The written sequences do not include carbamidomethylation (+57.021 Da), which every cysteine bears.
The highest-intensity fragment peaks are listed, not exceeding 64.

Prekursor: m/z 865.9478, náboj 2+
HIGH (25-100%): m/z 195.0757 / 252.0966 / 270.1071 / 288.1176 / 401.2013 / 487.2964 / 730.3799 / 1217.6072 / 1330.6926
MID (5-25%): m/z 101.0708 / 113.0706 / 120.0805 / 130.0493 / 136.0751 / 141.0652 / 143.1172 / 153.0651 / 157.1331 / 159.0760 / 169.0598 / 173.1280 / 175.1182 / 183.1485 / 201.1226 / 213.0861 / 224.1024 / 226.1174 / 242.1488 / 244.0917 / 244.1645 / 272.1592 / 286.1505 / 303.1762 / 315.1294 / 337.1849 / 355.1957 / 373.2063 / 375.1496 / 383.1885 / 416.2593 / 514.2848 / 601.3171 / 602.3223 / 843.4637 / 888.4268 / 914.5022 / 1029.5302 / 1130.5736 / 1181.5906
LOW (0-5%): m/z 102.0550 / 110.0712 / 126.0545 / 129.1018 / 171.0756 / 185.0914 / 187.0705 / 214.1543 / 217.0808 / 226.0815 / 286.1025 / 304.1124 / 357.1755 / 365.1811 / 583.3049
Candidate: [Acetyl]-STGIISTDAIQDALQR - 99%
Modified residues: acetylation on the N-terminus | Formula: C72H123N21O28 | Explained intensity: 78% | Bonds covered: 14 of 15 | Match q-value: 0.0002 | Measured neutral mass: 1729.881 Da | Order taken from the database: T2-G3
Assignments:
288.1176,b3
270.1071,b3-H2O
401.2013,b4
1217.6072,y11
487.2964,y4
730.3799,y6
1330.6926,y12
213.0861,b2-H2O
175.1182,y1
914.5022,y8
514.2848,b5
373.2063,a4
1130.5736,y10
1029.5302,y9
843.4637,y7
602.3223,y5
416.2593,y3
303.1762,y2
201.1226,internal IS
173.1280,internal IS-CO
141.0652,internal TG-H2O
101.0708,imm(Q)
244.0917,internal QD
601.3171,b6
286.1505,y2-NH3
159.0760,internal TG
888.4268,b9
315.1294,internal QDA
383.1885,b4-H2O
242.1488,internal IQ
130.0493,b1
272.1592,internal TGI
375.1496,internal STDA
102.0550,a1
187.0705,internal DA
214.1543,internal IQ-CO
286.1025,internal STD-H2O
217.0808,internal TD
304.1124,internal STD
583.3049,b6-H2O
357.1755,internal IQD

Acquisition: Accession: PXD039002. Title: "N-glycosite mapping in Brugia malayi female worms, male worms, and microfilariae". Material from Brugia malayi was analysed. The sample: material: microfilariae; time: microfilariae; treatment: PNGase F deglycosylation in 18O water; extract: total tryptic peptides (no enrichment). Cleaved with trypsin. Mass spectrometer: Q Exactive. Fragmentation method: HCD.